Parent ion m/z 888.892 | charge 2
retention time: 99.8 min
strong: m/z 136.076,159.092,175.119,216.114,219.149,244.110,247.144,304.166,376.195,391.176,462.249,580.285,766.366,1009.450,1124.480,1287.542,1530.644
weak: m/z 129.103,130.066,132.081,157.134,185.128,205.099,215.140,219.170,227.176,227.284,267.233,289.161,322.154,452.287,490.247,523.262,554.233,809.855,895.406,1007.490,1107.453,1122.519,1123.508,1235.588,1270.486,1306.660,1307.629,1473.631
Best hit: VFGWYDNEWGFSNR
Reliability: firm
Elemental formula: C84H105N21O23; Matched intensity: 88%; Bond coverage: 12 of 13; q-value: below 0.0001; From protein: Glyceraldehyde-3-phosphate dehydrogenase, type I (Pden_1060, A1B0X5); Species: Paracoccus denitrificans; Residues the ladder does not order: V1-F2
Marked peaks: 136.076 imm Y | 159.092 imm W | 175.119 y1 | 205.099 int. FG | 216.114 int. GW-CO | 219.149 a2 | 244.110 int. GW | 247.144 b2 | 289.161 y2 | 304.166 b3 | 376.195 y3 | 391.176 int. FGW | 462.249 a4 | 490.247 b4 | 523.262 y4 | 554.233 y9-NH3 2+ | 580.285 y5 | 766.366 y6 | 895.406 y7 | 1009.450 y8 | 1107.453 y9-NH3 | 1124.480 y9 | 1287.542 y10 | 1473.631 y11 | 1530.644 y12

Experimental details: The sample was sourced from Paracoccus denitrificans PD1222. Experimental condition: strain: PD1222; material: cells; time: mid-exponential phase; extract: SDS lysate, tryptic peptides (SP3). Cleavage enzyme: trypsin. Mass spectrometer used: Q Exactive.